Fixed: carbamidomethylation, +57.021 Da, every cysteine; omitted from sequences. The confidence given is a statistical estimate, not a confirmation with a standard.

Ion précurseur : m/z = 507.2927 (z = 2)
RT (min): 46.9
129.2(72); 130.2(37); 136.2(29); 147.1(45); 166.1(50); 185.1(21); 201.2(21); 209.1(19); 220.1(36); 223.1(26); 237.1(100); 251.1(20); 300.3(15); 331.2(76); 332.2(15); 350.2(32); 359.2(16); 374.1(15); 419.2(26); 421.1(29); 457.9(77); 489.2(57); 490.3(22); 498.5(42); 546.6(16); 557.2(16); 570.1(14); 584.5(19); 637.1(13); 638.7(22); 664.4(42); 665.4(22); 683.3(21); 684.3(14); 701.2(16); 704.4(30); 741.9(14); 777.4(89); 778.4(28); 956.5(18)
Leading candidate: VHIGYLPSK
Reliability: 99%
Modified residues: none
Monoisotopic mass: 1012.5706 Da
Precursor error: +0.3 ppm
Explained intensity: 54%
Explained peaks: 147.1 -> y1 +K, 331.2 -> y3 +PS, 223.1 -> y4²⁺ +L, 664.4 -> y6 +GY, 777.4 -> y7 +I, 457.9 -> y8²⁺ +H, 237.1 -> b2 +VH, 350.2 -> b3 +I, 683.3 -> b6 +GYL, 129.2 -> y1-H2O, 209.1 -> a2, 498.5 -> p-H2O²⁺, 136.2 -> Y immonium, 778.4 -> y7 isotope

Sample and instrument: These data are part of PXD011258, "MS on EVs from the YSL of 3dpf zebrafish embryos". The material is from Danio rerio. Protein cleavage by trypsin. Spectra were recorded on LTQ Orbitrap using HCD fragmentation. Fragment tolerance: 0.5 m/z.